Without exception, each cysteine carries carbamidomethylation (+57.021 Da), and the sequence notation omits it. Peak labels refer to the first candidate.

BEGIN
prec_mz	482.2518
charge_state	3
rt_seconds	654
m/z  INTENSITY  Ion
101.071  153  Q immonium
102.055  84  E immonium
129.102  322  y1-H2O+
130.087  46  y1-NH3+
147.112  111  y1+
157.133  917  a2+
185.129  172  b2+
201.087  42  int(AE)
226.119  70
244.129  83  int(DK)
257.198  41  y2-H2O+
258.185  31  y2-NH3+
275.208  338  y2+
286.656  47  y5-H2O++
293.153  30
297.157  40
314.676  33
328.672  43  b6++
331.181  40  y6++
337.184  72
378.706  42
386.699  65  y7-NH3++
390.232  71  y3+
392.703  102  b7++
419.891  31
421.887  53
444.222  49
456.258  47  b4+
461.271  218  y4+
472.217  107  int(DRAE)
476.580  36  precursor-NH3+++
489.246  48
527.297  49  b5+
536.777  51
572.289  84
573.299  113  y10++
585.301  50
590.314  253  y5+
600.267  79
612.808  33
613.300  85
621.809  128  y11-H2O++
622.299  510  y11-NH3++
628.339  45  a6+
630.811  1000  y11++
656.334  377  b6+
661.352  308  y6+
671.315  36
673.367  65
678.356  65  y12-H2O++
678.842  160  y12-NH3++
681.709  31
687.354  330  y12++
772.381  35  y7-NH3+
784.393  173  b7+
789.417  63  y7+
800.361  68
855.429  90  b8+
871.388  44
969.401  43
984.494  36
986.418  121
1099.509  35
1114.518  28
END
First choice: ALDRAEQAEADKK
Confidence: possible
Close rivals: AIDRAEQAEADKK - possible
I/L variants: identical fragment masses.

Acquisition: The sample was sourced from Homo sapiens. Fragmentation method: HCD.